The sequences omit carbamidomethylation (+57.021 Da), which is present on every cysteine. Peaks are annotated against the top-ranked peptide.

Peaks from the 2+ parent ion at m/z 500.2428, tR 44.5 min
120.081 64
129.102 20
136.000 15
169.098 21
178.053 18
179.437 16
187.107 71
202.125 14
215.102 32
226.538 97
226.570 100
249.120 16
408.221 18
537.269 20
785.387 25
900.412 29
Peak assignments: 120.081 (F immonium); 129.102 (y1-H2O); 187.107 (a2); 215.102 (b2); 408.221 (y3); 537.269 (y4); 785.387 (y6); 900.412 (y7)
Top candidate: VDTFENFK - confident
Modifications: none; Calculated mass: 998.4709 Da; Share of listed intensity explained: 48%; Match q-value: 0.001

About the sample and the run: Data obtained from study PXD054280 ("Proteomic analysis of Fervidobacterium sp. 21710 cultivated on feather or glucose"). The sample: organism: Fervidobacterium sp; strain: DSM 21710; genome: CP126500. Enzyme used for proteolysis: trypsin. Source instrument: Orbitrap Exploris 480.